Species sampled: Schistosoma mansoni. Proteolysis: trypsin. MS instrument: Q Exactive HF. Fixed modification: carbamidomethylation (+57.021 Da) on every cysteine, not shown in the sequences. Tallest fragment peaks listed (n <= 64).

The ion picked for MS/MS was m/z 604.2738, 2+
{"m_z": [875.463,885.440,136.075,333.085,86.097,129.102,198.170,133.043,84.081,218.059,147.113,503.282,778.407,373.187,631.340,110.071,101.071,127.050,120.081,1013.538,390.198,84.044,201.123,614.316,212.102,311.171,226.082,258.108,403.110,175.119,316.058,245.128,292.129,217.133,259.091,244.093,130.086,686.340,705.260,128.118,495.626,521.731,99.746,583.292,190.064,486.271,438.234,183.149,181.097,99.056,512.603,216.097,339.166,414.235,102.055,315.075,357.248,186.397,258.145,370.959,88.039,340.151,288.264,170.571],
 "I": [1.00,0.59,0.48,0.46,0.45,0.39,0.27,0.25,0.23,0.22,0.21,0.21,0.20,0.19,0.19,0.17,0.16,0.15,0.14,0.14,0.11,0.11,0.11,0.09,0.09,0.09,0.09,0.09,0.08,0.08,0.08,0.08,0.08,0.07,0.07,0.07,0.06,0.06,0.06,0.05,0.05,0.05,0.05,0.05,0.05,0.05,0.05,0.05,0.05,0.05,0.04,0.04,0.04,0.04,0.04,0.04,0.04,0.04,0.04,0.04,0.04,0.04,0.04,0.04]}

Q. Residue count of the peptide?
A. It contains 10 residues.

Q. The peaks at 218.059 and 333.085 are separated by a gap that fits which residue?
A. Gap of 115.026 observed, consistent with residue mass 115.027 for aspartate (D).

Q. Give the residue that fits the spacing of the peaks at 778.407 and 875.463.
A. Gap 97.056: proline (P), residue mass 97.053.

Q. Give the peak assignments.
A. 147.113 y1; 390.198 y3; 503.282 y4; 631.340 y5; 778.407 y6; 875.463 y7; 438.234 y7^2; 218.059 b2; 333.085 b3; 705.260 b6; 129.102 y1-H2O; 130.086 y1-NH3; 258.145 y2-H2O; 614.316 y5-NH3; 315.075 b3-H2O; 133.043 a1; 190.064 a2; 216.097 int(NE-CO); 217.133 int(PF-CO); 226.082 int(NE-H2O); 244.093 int(NE); 245.128 int(PF); 373.187 int(PFQ); 486.271 int(PFQL); 84.044 imm(E-H2O); 84.081 imm(K-NH3); 86.097 imm(L/I); 88.039 imm(D); 101.071 imm(Q); 102.055 imm(E); 120.081 imm(F)

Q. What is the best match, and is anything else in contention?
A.
- CGDPFQLNEK [99%]

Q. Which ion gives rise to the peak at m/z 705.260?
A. m/z 705.260 represents b6, namely the first 6 residues (CGDPFQ), charge 1+.

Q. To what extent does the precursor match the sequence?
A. The calculated value is m/z 604.2742, and the resulting error is -0.7 ppm.

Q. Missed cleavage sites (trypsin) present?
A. Missed cleavages: none.